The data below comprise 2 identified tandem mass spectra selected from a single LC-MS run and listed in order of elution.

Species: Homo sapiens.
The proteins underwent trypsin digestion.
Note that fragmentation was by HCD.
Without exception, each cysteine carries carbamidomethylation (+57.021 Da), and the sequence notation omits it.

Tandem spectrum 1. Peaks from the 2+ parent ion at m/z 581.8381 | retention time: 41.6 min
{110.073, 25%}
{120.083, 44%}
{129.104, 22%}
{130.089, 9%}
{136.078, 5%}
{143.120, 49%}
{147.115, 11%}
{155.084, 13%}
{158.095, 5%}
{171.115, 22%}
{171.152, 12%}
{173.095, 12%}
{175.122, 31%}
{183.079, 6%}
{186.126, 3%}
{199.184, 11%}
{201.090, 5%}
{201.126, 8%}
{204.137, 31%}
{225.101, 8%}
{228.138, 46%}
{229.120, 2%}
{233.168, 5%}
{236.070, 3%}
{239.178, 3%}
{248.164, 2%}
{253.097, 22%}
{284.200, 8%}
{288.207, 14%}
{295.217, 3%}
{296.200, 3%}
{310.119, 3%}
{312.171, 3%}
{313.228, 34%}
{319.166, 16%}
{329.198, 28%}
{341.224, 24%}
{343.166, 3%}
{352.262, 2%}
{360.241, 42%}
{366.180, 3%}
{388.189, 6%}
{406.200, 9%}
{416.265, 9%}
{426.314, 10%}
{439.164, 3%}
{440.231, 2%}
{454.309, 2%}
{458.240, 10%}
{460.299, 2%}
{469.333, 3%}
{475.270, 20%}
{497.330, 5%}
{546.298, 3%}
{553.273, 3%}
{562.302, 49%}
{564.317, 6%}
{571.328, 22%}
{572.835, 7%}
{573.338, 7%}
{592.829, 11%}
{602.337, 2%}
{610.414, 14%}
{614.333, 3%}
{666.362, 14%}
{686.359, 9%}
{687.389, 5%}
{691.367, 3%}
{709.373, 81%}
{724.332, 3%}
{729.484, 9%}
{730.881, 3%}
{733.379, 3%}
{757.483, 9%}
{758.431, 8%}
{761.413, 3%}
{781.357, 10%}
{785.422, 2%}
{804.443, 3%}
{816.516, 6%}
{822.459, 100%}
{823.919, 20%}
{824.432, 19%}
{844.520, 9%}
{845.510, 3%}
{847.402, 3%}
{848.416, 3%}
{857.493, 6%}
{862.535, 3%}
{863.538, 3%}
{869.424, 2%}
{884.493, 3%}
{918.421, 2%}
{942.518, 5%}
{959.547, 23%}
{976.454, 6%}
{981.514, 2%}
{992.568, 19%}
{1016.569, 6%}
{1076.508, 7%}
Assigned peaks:
mz,ion
120.083,F immonium
143.120,a2
158.095,y1-NH3
171.115,b2
175.122,y1
186.126,int GK
228.138,b3
284.200,int LGI
313.228,a4
341.224,b4
360.241,y3
388.189,int SN[Deamidated]GK
426.314,a5
454.309,b5
458.240,y4-NH3
475.270,y4
562.302,y5
572.835,prec-H2O++
573.338,prec-H2O++ M+1
691.367,y6-H2O
709.373,y6
804.443,y7-H2O
822.459,y7
992.568,y9
Assignment: GLGILFSN[Deamidated]GKR
Estimated confidence: 0.99
Other candidates: none
Modifications: deamidation on N8 | Source protein: Cytochrome P450 2C18 (CYP2C18, P33260) | Location: 109-119 | Observed mass: 1161.662 Da

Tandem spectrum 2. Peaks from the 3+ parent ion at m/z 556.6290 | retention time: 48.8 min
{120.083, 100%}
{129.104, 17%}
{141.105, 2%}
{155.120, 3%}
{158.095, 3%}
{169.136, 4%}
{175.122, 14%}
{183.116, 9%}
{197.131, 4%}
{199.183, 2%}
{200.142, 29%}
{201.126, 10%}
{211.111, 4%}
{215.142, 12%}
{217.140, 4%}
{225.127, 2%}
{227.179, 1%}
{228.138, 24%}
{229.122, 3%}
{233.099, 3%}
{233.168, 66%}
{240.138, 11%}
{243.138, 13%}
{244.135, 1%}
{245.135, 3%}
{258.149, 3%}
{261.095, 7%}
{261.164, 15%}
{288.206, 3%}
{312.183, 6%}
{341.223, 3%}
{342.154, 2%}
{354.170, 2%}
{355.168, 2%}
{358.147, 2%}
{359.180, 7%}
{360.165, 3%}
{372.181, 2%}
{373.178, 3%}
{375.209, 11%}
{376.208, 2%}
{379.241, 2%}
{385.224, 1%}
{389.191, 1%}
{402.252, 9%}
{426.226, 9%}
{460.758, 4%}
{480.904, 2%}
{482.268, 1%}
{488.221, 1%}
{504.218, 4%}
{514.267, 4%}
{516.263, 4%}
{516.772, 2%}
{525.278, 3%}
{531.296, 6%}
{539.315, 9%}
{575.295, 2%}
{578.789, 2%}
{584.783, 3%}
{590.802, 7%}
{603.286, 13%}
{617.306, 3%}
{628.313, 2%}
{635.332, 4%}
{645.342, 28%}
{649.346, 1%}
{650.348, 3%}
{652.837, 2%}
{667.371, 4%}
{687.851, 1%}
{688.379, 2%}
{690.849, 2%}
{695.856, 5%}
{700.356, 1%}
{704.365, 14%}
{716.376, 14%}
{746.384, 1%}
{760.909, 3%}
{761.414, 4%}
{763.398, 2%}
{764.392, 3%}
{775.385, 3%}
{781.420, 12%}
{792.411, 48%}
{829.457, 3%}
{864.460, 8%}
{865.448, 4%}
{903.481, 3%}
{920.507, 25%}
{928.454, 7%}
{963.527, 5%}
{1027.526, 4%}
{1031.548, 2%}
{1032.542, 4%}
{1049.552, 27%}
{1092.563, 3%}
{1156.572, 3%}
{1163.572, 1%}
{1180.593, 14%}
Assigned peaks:
mz,ion
120.083,F immonium
158.095,y1-NH3
175.122,y1
200.142,int LN-CO
217.140,int LM-CO
228.138,int LN
233.099,int ME-CO
233.168,a2
240.138,int EK-H2O
245.135,int LM
258.149,int EK
261.095,int ME
261.164,b2
288.206,y2
341.223,int LNL
359.180,int NLM
375.209,b3
385.224,y3-NH3
389.191,int MEK
402.252,y3
460.758,y7++
488.221,int NLME
514.267,y4-NH3
525.278,y8++
531.296,y4
590.802,y9++
628.313,y5-NH3
645.342,y5
690.849,b11++
695.856,y11-NH3++
704.365,y11++
760.909,y12++
761.414,y12++ M+1
775.385,y6-NH3
792.411,y6
903.481,y7-NH3
920.507,y7
1031.548,y8-H2O
1049.552,y8
1163.572,y9-NH3
1180.593,y9
Assignment: FLNLMEKFNENLR
Estimated confidence: 0.99
Other candidates: none
Modifications: none | Source protein: Cytochrome P450 2C18 (CYP2C18, P33260) | Location: 194-206 | Observed mass: 1666.865 Da